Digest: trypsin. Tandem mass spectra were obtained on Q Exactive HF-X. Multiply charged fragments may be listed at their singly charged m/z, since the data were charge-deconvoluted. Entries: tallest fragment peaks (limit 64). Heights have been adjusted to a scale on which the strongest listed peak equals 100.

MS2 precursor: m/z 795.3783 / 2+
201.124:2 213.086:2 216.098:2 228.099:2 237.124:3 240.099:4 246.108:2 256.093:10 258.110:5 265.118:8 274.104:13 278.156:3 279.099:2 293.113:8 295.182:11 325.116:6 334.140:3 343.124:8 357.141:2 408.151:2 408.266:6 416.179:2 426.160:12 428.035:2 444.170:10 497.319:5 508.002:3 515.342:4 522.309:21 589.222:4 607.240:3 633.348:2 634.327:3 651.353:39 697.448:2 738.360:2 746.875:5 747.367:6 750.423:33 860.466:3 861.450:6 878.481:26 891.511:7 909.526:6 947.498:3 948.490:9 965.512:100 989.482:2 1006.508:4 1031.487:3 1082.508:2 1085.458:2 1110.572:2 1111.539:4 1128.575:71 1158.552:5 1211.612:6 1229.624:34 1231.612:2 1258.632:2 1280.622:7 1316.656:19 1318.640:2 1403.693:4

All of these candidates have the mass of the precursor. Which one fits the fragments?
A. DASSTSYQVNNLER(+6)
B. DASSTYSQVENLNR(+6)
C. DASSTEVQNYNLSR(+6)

The peptide is DASSTYSQVENLNR(+6) (B). b and y ions that find a matching peak: 8 for A, 12 for B and 5 for C.

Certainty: confident, 99%
Peak annotations: internal SQ = 216.10, internal TY-CO = 237.12, a3 = 246.11, b3-H2O = 256.09, internal TY = 265.12, b3 = 274.10, y2-NH3 = 278.16, y2 = 295.18, b4-H2O = 343.12, y3 = 408.27, b5-H2O = 444.17, y4 = 522.31, b6-H2O = 607.24, y5-H2O = 633.35, y5-NH3 = 634.33, y5 = 651.35, y6 = 750.42, y7-H2O = 860.47, y7-NH3 = 861.45, y7 = 878.48, y8-H2O = 947.50, y8-NH3 = 948.49, y8 = 965.51, y9-H2O = 1110.57, y9-NH3 = 1111.54, y9 = 1128.58, y10-H2O = 1211.61, y10 = 1229.62, y11 = 1316.66, y12 = 1403.69